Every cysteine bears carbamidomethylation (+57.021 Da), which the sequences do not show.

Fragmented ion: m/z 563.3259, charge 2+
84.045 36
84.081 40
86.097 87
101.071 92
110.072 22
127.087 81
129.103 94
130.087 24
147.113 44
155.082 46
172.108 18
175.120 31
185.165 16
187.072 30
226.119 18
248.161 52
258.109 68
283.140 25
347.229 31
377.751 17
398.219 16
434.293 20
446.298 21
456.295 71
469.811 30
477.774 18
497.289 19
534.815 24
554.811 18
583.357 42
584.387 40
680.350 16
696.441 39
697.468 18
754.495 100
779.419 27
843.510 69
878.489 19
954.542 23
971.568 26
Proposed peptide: GPQFLHVVTK
Estimated confidence: 0.99
Modifications: none
Molecular formula: C53H84N14O13
Bond coverage: 9 of 9
Order not fixed by the main ion series: none
Peak assignments:
84.045 36 Imm-Q-NH3
84.081 40 Imm-K-NH3
86.097 87 Imm-L/I
101.071 92 Imm-Q
110.072 22 Imm-H
127.087 81 a(2)
129.103 94 y(1)-H2O
130.087 24 y(1)-NH3
147.113 44 y(1)
155.082 46 b(2)
172.108 18 none
175.120 31 none
185.165 16 none
187.072 30 none
226.119 18 internal PQ
248.161 52 y(2)
258.109 68 none
283.140 25 b(3)
347.229 31 y(3)
377.751 17 none
398.219 16 internal FLH
434.293 20 none
446.298 21 y(4)
456.295 71 none
469.811 30 none
477.774 18 y(8)-NH3++
497.289 19 internal FLHV
534.815 24 y(9)++
554.811 18 precursor-NH3++
583.357 42 y(5)
584.387 40 none
680.350 16 b(6)
696.441 39 y(6)
697.468 18 none
754.495 100 none
779.419 27 b(7)
843.510 69 y(7)
878.489 19 b(8)
954.542 23 y(8)-NH3
971.568 26 y(8)

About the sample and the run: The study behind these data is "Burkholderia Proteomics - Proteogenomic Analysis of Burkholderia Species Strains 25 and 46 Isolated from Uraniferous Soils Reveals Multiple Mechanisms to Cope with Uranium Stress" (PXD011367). Sample from Burkholderia sp. H5.7(2011). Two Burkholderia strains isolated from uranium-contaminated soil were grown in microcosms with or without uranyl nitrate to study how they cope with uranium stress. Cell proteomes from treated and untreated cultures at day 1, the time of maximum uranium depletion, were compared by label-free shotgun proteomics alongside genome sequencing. Sample details: strain: SRS-46; genome: SAMN08567954; material: cells; treatment: untreated (no uranium); dose: 0 µM uranium; time: 1 day; medium: 4 M medium with 0.04% yeast extract. Digestion: trypsin. Instrument = Q Exactive.